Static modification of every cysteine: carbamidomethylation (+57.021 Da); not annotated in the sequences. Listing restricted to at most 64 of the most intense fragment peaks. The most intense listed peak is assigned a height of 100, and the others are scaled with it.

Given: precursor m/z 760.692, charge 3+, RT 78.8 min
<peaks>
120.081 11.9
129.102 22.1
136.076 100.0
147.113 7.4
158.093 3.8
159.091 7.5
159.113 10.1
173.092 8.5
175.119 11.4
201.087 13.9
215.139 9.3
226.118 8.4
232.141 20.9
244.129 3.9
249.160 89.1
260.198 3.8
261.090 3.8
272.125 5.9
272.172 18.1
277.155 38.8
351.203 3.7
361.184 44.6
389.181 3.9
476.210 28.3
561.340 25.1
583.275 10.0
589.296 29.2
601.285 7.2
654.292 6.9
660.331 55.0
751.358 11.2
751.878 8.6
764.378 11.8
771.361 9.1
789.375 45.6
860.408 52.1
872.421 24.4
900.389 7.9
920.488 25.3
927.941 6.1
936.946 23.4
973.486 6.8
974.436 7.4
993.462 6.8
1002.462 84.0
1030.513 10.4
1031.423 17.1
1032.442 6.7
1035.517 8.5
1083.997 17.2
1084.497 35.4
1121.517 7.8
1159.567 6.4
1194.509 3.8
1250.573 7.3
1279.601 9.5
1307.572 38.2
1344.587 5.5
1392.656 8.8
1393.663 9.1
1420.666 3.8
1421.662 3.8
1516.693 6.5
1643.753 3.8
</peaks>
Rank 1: LYMEARPMEEGLAEAIDEGR 0.99
Mods: none | Chemical formula: C96H154N26O34S2 | Monoisotopic mass: 2279.0562 Da | Explained intensity: 75% | Precursor neutral mass: 2279.054 Da | Order not shown by the fragments: A5-R6, P7-E9
Fragment matches: 136.076 imm. Y; 158.093 y1-NH3; 173.092 int EA-CO; 175.119 y1; 201.087 int EA; 232.141 y2; 249.160 a2; 261.090 int ME; 272.125 int AEA; 277.155 b2; 361.184 y3; 476.210 y4; 589.296 y5; 654.292 b11++; 660.331 y6; 764.378 b6; 771.361 y7-H2O; 789.375 y7; 860.408 y8; 872.421 y16++; 927.941 y17-H2O++; 936.946 y17++; 973.486 y9; 993.462 y18-H2O++; 1002.462 y18++; 1030.513 y10; 1083.997 y19++; 1084.497 y19++ 13C; 1121.517 b9; 1159.567 y11; 1307.572 b11; 1420.666 b12; 1421.662 b12 13C; 1516.693 y14

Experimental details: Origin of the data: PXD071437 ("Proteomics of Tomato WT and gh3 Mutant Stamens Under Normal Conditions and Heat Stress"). The sample originates from Solanum lycopersicum. Experimental condition: strain: Micro-Tom; material: stamens from 10 mm floral buds. Proteins were digested with trypsin. For these measurements the instrument was Q Exactive.